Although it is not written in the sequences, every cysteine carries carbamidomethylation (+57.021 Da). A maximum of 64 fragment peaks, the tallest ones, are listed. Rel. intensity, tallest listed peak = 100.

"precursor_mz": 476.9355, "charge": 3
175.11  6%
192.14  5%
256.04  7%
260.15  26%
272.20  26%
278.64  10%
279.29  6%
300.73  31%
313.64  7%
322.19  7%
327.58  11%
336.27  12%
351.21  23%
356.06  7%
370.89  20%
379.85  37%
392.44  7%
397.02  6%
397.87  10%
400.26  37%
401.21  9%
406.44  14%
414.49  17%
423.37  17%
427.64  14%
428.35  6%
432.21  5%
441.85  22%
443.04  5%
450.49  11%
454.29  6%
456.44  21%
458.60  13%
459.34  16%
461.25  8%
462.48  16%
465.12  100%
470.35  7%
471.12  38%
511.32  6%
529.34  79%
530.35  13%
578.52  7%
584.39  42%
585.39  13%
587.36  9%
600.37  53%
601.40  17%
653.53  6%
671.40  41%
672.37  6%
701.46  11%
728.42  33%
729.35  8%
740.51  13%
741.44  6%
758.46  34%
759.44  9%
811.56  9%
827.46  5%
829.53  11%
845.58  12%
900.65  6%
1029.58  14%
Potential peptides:
- VRTNLSGTAEKPR [0.99]
PTMs: none | Elemental formula: C59H105N21O20 | Precursor error: +0.1 ppm | Matched intensity: 65% | Bond coverage: 9 of 12 | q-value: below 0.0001 | Protein match: Large ribosomal subunit protein uL18 (rplR, A6QJ76) | Protein's organism: Staphylococcus aureus | Measured neutral mass: 1427.785 Da
Assigned peaks: 175.11 y1, 272.20 y2, 400.26 y3, 529.34 y4, 600.37 y5, 300.73 y5²⁺, 701.46 y6, 351.21 y6²⁺, 758.46 y7, 379.85 y7²⁺, 845.58 y8, 423.37 y8²⁺, 587.36 y11²⁺, 584.39 b5, 671.40 b6, 336.27 b6²⁺, 728.42 b7, 829.53 b8, 900.65 b9, 1029.58 b10, 511.32 y4-H2O, 370.89 y7-H2O²⁺, 827.46 y8-H2O, 578.52 y11-H2O²⁺, 454.29 b4-NH3, 406.44 b8-H2O²⁺, 441.85 b9-H2O²⁺, 471.12 p-H2O³⁺, 401.21 y3 isotope, 530.35 y4 isotope, 585.39 b5 isotope, 601.40 y5 isotope, 672.37 b6 isotope, 729.35 b7 isotope, 759.44 y7 isotope

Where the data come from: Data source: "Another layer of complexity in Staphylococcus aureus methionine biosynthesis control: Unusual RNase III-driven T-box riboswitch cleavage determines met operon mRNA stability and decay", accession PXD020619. Source species: Staphylococcus aureus subsp. aureus str. Newman. The study examines how a T-box riboswitch and RNase III/RNase J-mediated RNA decay control the methionine biosynthesis operon metICFE-mdh in Staphylococcus aureus. For proteomics, bacteria grown in chemically defined medium without methionine were given methionine and sampled over time, both for label-free protein quantification and for protein half-life determination by a SILAC-style heavy/light arginine and lysine medium switch. The proteins had been digested by trypsin. Which fragmentation method? CID. The fragment scans are low resolution (about ±0.5 m/z).